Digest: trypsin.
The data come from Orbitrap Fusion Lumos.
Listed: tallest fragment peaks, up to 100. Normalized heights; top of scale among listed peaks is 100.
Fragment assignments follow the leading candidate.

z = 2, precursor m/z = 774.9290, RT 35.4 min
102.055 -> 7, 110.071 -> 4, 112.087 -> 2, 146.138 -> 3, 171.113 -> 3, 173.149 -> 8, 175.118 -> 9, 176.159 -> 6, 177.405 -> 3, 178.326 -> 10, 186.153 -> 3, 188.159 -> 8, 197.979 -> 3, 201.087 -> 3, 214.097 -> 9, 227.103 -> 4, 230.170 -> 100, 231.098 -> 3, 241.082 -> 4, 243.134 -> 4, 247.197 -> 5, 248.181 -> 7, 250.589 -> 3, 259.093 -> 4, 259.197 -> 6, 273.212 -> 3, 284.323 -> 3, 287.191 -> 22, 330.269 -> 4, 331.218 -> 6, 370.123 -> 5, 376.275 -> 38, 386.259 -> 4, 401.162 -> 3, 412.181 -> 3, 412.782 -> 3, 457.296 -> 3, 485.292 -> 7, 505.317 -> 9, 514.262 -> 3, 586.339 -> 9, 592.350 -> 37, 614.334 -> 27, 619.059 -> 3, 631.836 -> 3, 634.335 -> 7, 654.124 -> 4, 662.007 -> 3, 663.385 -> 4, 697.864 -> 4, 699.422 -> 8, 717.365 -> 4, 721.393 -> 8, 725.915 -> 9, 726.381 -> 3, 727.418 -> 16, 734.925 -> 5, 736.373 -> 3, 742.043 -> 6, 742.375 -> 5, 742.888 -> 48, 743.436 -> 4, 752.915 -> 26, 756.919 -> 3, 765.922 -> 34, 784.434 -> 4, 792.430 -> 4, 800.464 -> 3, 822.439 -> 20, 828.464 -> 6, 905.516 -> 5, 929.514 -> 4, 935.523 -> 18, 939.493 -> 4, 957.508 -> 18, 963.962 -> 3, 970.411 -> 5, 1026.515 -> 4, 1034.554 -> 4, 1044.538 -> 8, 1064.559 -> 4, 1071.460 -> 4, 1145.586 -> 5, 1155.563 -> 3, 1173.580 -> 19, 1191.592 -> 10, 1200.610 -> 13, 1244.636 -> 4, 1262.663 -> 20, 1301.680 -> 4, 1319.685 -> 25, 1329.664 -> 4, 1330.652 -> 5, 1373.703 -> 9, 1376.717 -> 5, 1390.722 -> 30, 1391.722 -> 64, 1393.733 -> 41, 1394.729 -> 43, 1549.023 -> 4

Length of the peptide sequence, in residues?
Peptide length = 10 residues.

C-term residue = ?
K, that is, lysine.

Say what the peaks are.
376.275	y1 +K(+229.16)
505.317	y2 +Q(+0.98)
592.350	y3 +S
721.393	y4 +E
822.439	y5 +T
935.523	y6 +L
1064.559	y7 +E
1262.663	y9 +PT
631.836	y9^2
287.191	b1 +(+229.16)-G
485.292	b3 +PT
614.334	b4 +E
727.418	b5 +L
828.464	b6 +T
957.508	b7 +E
1044.538	b8 +S
1173.580	b9 +Q(+0.98)
939.493	b7-18
1155.563	b9-18
259.197	a1
457.296	a3
586.339	a4
699.422	a5
800.464	a6
929.514	a7
1145.586	a9
765.922	p-18^2
102.055	imm. E
230.170	intact tag

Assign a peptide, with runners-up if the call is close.
(+229.16)-GPTELTESQ(+0.98)K(+229.16) (99%)

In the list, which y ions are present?
y1, y2, y3, y4, y5, y6, y7 and y9.